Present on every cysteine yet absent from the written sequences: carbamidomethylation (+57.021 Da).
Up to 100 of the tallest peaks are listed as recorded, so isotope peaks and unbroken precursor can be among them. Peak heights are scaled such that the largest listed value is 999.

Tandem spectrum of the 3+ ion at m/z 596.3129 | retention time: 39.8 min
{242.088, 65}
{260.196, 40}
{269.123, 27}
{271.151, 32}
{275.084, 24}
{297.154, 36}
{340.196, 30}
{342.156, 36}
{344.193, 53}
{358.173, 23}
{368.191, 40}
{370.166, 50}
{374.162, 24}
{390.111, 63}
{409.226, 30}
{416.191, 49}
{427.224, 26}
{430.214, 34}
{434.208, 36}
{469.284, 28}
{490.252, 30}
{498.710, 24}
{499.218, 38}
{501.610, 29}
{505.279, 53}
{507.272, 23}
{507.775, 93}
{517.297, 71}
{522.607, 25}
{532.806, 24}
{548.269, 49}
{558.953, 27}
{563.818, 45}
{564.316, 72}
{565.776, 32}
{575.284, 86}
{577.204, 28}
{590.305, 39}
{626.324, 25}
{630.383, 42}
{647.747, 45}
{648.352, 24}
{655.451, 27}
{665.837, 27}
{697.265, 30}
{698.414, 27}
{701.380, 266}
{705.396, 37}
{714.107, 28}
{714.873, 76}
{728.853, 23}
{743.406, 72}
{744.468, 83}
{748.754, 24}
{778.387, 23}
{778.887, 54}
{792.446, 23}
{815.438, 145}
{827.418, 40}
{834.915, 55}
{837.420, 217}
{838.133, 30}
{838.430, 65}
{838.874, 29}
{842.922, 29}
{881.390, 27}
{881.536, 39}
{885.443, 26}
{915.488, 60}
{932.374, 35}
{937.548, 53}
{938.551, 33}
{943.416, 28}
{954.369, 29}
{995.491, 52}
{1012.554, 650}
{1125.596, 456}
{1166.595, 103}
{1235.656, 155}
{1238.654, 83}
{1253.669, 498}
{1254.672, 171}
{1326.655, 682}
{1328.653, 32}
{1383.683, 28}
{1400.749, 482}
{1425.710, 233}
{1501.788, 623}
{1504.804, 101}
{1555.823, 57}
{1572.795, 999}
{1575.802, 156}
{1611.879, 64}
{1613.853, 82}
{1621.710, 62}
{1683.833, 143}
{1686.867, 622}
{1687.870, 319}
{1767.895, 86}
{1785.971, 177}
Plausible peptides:
#1 ITFVCNDGHLIADAIK | almost certain
Modifications: only the fixed ones
Elemental formula: C79H127N21O24S
Calculated mass: 1785.9084 Da
Matched intensity: 26%
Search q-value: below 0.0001
Stretches of unproven order: N6-D7, G8-L10, A12-D13, I15-K16
Ion assignments: 260.196 y2, 517.297 y5, 630.383 y6, 937.548 y9, 469.284 y9^2, 1166.595 y11, 1326.655 y12, 1425.710 y13, 1572.795 y14, 837.420 y15^2, 728.853 b13^2, 778.387 y14-17^2, 344.193 b3-18, 590.305 prec-18^3, 390.111 internal CND, 938.551 y9 M+1
Another precursor seems to contribute: VGGATFQIPMQIRPDR, 3+, precursor 595.98. Ions: 915.488 y7, 1400.749 y11, 1501.788 y12, 1686.867 y15

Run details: The sample analysed here came from Flavobacterium johnsoniae. Proteolytic enzyme: trypsin. Recorded on timsTOF Pro.